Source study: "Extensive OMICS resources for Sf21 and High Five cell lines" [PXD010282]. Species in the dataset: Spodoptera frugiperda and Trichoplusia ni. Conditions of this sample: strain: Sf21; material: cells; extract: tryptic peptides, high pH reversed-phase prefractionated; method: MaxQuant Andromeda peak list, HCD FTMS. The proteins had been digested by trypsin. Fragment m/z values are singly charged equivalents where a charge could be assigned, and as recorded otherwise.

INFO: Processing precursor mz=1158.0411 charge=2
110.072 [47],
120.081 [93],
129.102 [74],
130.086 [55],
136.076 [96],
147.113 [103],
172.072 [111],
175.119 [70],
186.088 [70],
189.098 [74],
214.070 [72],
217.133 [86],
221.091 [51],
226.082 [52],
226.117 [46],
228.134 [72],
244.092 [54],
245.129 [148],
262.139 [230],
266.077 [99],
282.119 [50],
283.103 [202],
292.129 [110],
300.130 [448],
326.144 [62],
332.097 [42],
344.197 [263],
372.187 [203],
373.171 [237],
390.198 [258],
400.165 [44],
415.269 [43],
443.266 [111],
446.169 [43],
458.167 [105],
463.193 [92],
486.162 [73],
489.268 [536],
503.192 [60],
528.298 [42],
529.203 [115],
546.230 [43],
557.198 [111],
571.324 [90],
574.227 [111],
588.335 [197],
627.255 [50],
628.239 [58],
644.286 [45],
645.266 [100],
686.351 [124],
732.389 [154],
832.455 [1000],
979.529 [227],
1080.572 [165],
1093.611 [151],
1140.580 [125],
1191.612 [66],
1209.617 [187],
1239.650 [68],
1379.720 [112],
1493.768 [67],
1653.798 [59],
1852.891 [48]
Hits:
* NGQYGAAC[Carbamidomethyl]NGIETFPFVVQDK [99%]
Mods: carbamidomethylation on C8
Molecular formula: C102H151N27O33S
Error: -0.5 ppm
Intensity explained: 78%
Bonds covered: 15 of 20
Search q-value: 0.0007
Order not fixed by the main ion series: N1-G2, G5-A7, G10-I11, P15-F16
Annotation: {"147.113": "y1", "262.139": "y2", "390.198": "y3", "489.268": "y4", "588.335": "y5", "832.455": "y7", "979.529": "y8", "1080.572": "y9", "1209.617": "y10", "1379.720": "y12", "1493.768": "y13", "1653.798": "y14", "1852.891": "y17", "172.072": "b2", "300.130": "b3", "463.193": "b4", "129.102": "y1-H2O", "130.086": "y1-NH3", "372.187": "y3-H2O", "373.171": "y3-NH3", "1191.612": "y10-H2O", "282.119": "b3-H2O", "283.103": "b3-NH3", "446.169": "b4-NH3", "503.192": "b5-NH3", "574.227": "b6-NH3", "645.266": "b7-NH3", "186.088": "internal-GQ", "217.133": "internal-FP-CO", "221.091": "internal-YG", "228.134": "internal-VQ", "244.092": "internal-QD", "245.129": "internal-FP", "292.129": "internal-QY", "344.197": "internal-PFV", "443.266": "internal-PFVV", "571.324": "internal-PFVVQ", "686.351": "internal-PFVVQD", "120.081": "Imm-F", "136.076": "Imm-Y"}